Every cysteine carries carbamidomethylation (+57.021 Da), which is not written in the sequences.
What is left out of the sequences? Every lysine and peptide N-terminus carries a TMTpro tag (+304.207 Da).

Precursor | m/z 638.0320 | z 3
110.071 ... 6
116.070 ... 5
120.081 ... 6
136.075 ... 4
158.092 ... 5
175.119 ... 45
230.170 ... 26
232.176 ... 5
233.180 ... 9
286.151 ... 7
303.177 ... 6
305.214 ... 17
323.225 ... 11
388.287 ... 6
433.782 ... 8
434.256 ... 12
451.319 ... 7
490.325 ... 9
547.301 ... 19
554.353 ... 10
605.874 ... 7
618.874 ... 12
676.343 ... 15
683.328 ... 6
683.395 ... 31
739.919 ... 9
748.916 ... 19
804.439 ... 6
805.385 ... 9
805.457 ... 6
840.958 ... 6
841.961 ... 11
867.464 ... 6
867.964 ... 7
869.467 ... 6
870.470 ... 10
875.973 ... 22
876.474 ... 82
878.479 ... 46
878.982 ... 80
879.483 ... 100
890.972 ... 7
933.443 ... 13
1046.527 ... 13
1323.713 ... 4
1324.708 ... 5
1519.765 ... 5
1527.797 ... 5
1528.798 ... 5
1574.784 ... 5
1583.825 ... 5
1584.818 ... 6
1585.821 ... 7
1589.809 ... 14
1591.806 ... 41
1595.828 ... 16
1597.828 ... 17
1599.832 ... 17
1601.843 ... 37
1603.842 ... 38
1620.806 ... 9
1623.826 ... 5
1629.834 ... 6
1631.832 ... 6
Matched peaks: y1 = 175.12, y2 = 303.18, y4 = 547.30, y5 = 676.34, y6 = 805.39, y7 = 933.44, y8 = 1046.53, y9^2+ = 739.92, b1 = 434.26, b2^2+ = 433.78, b3^2+ = 490.33, b4^2+ = 554.35, b5^2+ = 618.87, b6^2+ = 683.40, b7^2+ = 748.92, b8^2+ = 805.46, y1-17 = 158.09, y2-17 = 286.15, intact tag = 305.21
Peptide: EKLQEEMLQR (99%)
Modifications: only the fixed ones
Molecular formula: C70[13C]14H144N18[15N]4O25S
Calculated mass: 1911.0745 Da
Precursor mass error: -0.2 ppm
Explained intensity: 26%
Cleavages seen: 9 of 9
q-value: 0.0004
Organism: Homo sapiens

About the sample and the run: The analysed material came from Homo sapiens. Digestion of the proteins employed trypsin. Note that the data were acquired on Orbitrap Exploris 480 with HCD fragmentation.